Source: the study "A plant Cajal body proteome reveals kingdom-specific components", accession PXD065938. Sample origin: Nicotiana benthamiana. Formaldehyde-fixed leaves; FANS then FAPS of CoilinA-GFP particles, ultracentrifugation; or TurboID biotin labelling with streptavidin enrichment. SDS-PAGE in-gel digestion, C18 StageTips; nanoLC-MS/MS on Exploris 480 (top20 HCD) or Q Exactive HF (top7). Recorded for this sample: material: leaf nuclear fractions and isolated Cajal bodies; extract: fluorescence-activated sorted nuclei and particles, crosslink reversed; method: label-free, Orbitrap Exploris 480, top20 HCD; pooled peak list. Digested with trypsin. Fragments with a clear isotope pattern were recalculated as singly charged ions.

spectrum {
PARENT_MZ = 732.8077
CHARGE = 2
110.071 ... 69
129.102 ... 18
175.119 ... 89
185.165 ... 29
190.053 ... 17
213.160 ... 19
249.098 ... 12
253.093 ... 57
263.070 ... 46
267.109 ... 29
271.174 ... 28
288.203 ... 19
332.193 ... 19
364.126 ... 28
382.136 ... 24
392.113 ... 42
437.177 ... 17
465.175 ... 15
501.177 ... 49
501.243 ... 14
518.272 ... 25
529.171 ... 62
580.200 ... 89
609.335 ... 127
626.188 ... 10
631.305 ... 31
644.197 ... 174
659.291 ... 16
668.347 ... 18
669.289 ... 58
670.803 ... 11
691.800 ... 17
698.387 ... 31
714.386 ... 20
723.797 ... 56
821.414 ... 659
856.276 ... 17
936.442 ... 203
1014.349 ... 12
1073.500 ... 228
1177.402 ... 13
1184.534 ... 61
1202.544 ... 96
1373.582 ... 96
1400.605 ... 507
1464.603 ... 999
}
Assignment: M[Oxidation]DEHDPDSAYLR
Confidence in the match: 99%
Other contenders: none
Mods: oxidation on M1
Monoisotopic mass: 1463.5987 Da
Bond coverage: 9 of 11
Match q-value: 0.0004
Neutral mass: 1463.601 Da
Ion assignments: y1 at 175.119, y2 at 288.203, y5 at 609.335, y7 at 821.414, y8 at 936.442, y9 at 1073.500, y10 at 1202.544, y11^2+ at 659.291, b2 at 263.070, b3 at 392.113, b4 at 529.171, b5 at 644.197, b7 at 856.276, b9 at 1014.349, b10 at 1177.402, y2-NH3 at 271.174, y10-H2O at 1184.534, b4-CH4SO at 465.175, b5-H2O at 626.188, b10-H2O^2+ at 580.200, a4 at 501.177, precursor-H2O^2+ at 723.797, precursor at 1464.603, internal EH-H2O at 249.098, internal HD at 253.093, internal EH at 267.109, internal DEH-H2O at 364.126, internal DEH at 382.136, immonium H at 110.071